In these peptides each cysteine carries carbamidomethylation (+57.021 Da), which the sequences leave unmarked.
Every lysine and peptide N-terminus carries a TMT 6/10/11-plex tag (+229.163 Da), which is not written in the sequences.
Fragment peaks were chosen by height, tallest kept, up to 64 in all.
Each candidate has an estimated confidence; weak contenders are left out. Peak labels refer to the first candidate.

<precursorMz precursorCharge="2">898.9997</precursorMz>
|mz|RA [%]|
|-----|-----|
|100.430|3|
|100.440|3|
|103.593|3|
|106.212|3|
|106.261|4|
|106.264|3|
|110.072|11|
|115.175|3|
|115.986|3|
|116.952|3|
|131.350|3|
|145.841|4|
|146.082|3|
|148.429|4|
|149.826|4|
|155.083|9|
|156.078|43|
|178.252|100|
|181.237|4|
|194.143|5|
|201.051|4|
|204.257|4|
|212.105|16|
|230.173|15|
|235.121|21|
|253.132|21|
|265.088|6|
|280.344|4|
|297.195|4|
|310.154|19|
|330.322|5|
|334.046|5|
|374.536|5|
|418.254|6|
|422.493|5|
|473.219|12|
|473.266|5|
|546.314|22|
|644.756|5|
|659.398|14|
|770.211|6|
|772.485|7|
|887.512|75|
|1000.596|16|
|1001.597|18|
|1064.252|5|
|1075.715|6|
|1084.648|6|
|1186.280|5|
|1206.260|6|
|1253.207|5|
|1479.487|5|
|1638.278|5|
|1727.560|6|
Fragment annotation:
156.078,y1
253.132,y2
310.154,y3
473.219,y4
418.254,b2
546.314,b3
659.398,b4
772.485,b5
887.512,b6
1000.596,b7
235.121,y2-18
155.083,int GP
212.105,int PN
110.072,immonium H
230.173,tag ion
1001.597,b7 M+1
Ranked matches:
#1 TSQILDIPNIYGPH - 99%
Modifications: only the fixed ones | Elemental formula: C79[13C]4H130N19[15N]O24 | Theoretical neutral mass: 1795.9671 Da | Share of listed intensity explained: 55% | Backbone bonds with an ion: 10 of 13 | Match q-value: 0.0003 | Protein match: Nitrous-oxide reductase (Dhaf_0209, B8FZJ4) | Location: 163-176 | Species: Desulfitobacterium hafniense | Precursor neutral mass: 1795.985 Da | Peptide ends: one end was not made by the enzyme | Order taken from the database: T1-S2, P8-I10

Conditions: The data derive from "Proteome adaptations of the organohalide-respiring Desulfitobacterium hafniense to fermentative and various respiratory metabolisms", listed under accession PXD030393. Sample species: Desulfitobacterium hafniense DCB-2. Recorded for this sample: strain: DCB-2; material: cells; extract: OFF-Gel peptide fraction; fraction: 05. Digestion enzyme: trypsin. The spectra come from Orbitrap Fusion Lumos, and fragmentation was by HCD.